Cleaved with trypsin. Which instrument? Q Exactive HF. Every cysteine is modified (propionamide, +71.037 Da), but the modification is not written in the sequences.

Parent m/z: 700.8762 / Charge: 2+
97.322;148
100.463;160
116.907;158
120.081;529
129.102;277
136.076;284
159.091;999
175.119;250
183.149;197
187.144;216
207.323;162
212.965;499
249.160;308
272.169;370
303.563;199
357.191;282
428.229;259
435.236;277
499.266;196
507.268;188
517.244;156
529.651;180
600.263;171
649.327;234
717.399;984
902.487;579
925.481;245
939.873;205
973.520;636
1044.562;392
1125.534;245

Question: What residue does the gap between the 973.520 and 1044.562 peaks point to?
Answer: The gap equals 71.042 and corresponds to alanine (A), which has a residue mass of 71.037.

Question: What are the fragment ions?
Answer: 175.119: y(1); 507.268: y(4); 717.399: y(6); 902.487: y(8); 973.520: y(9); 1044.562: y(10); 357.191: b(3); 428.229: b(4); 499.266: b(5); 120.081: immonium F; 159.091: immonium W

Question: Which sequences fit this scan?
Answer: GLWAAGQPLFQGR 0.99

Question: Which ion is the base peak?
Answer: Peak at m/z 159.091, assigned immonium W: the immonium ion of tryptophan.

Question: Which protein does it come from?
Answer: Mpv17-like protein 2 (MPV17L2, A5D787), residues 11 to 23.

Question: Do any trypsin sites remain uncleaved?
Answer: None present.